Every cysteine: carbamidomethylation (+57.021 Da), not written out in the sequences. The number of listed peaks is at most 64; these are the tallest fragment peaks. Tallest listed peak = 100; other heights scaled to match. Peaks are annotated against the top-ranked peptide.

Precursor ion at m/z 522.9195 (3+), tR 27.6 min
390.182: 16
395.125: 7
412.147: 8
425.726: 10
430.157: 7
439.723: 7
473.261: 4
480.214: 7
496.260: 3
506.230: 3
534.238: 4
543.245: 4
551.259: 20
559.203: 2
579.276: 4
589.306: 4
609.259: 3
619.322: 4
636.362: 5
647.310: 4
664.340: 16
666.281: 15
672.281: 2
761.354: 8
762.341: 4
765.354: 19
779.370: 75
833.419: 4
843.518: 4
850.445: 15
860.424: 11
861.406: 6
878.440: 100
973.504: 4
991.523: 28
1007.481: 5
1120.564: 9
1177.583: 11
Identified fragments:
b5: 551.259
b6 +I: 664.340
b7 +D: 779.370
b8 +V: 878.440
b8²⁺: 439.723
b9 +L: 991.523
b9²⁺: 496.260
b10 +E: 1120.564
b11 +G: 1177.583
y4-NH3: 430.157
y5-NH3: 559.203
y6-NH3: 672.281
b5-NH3: 534.238
b6-NH3: 647.310
b7-H2O: 761.354
b7-NH3: 762.341
b8-H2O: 860.424
b8-NH3: 861.406
b9-H2O: 973.504
a8: 850.445
Candidates: {"LGEHNIDVLEGNEQ": 0.99}
Modifications: none
Formula: C65H103N19O26
Theoretical neutral mass: 1565.7322 Da
Precursor mass error: +2.9 ppm
Bonds covered: 7 of 13
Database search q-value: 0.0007
From protein: Trypsin (P00761)
Position in protein: 58-71
Protein's organism: Sus scrofa
Observed mass: 1565.737 Da
Cleavage: one end was not made by the enzyme

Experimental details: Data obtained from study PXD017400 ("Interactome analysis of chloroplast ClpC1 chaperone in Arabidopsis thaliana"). Organism: Arabidopsis thaliana. Experimental condition: material: rosette leaf, StrepTactin affinity eluate. The digestion used trypsin. Instrument for these spectra: Q Exactive.